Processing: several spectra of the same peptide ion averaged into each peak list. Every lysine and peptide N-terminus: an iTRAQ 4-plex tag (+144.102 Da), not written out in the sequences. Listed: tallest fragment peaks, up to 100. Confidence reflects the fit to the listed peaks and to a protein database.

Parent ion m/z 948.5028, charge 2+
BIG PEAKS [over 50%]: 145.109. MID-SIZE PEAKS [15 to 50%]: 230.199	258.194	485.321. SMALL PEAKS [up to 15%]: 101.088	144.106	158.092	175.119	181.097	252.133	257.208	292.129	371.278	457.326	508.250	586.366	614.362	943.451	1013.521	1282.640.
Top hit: IINEPTAASLAYGFER
Chance of being right: 90%
Cleavages seen: 6 of 15; Protein: Heat shock 70 kDa protein 7, chloroplastic (HSP70-7, Q9LTX9); Protein positions: 244-259
Marked peaks: 145.109 tag ion, 158.092 y1-NH3, 175.119 y1, 230.199 a1, 258.194 b1, 292.129 int(AYG), 371.278 b2, 457.326 a3, 485.321 b3, 508.250 y4, 586.366 a4, 614.362 b4, 1282.640 y12

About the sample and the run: The analysed material came from Arabidopsis thaliana. Fragmentation was done with HCD.